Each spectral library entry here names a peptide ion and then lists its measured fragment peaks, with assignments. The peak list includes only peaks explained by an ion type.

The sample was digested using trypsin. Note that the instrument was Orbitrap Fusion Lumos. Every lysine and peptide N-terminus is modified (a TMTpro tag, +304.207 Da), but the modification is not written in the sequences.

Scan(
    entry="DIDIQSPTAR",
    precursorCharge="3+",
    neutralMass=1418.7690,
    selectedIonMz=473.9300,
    mz_values=[648.35, 531.29, 444.25, 420.24, 659.34, 533.32, 642.32, 761.43, 347.20, 641.33, 175.12, 222.63, 427.23, 733.44, 321.17, 305.21, 514.26, 772.43, 505.33, 330.18, 266.15, 889.49, 246.16],
    intensity_values=[100, 40, 29, 27, 20, 16, 11, 9, 8, 7, 7, 6, 6, 4, 3, 2, 2, 2, 2, 2, 2, 2, 2],
    assignment=["b3", "y5", "y4", "b1", "y6", "b2", "y6-NH3", "b4", "y3", "y6-H2O", "y1", "y4^2", "y4-NH3", "a4", "y6-H2O^2", "whole tag", "y5-NH3", "y7", "a2", "y6^2", "y5^2", "b5", "y2"]
)
P(correct): 99%

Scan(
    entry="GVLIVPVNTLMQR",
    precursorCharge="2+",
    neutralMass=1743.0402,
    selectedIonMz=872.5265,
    mz_values=[958.51, 786.54, 687.47, 574.39, 461.30, 1057.58, 1283.75, 1170.66, 362.24, 433.31, 1382.82, 941.49, 305.21, 659.48, 525.30, 412.22, 417.19, 546.39, 311.17, 762.39, 434.22, 547.30, 863.52],
    intensity_values=[100, 90, 77, 69, 65, 58, 56, 41, 31, 20, 18, 17, 15, 11, 9, 9, 9, 9, 7, 7, 7, 7, 7],
    assignment=["y8", "b5", "b4", "b3", "b2", "y9", "y11", "y10", "b1", "a2", "y12", "y8-NH3", "whole tag", "a4", "internal PVNTL", "internal PVNT", "y3-NH3", "a3", "internal PVN", "y6", "y3", "y4", "prec-H2O^2"]
)
P(correct): 99%

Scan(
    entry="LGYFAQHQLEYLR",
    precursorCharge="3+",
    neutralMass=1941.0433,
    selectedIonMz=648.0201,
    mz_values=[638.38, 110.07, 821.45, 693.39, 785.45, 958.51, 475.32, 120.08, 856.49, 984.55, 451.27, 136.08, 479.76, 580.31, 175.12, 804.43, 418.30, 610.39, 1158.61, 1086.57, 625.84, 625.34, 1157.60, 266.12, 803.44, 305.21, 561.31, 1069.54, 757.46],
    intensity_values=[100, 84, 71, 68, 66, 60, 51, 45, 45, 38, 33, 31, 29, 28, 27, 25, 25, 23, 21, 19, 18, 18, 17, 15, 13, 10, 10, 10, 9],
    assignment=["b3", "imm H", "y6", "y5", "b4", "y7", "b2", "imm F", "b5", "b6", "y3", "imm Y", "y7^2", "y4", "y1", "y6-NH3", "b1", "a3", "y9+i", "y8", "b8^2+i", "b8^2", "y9", "internal QH", "y6-H2O", "whole tag", "b7^2", "y8-NH3", "a4"]
)
P(correct): 99%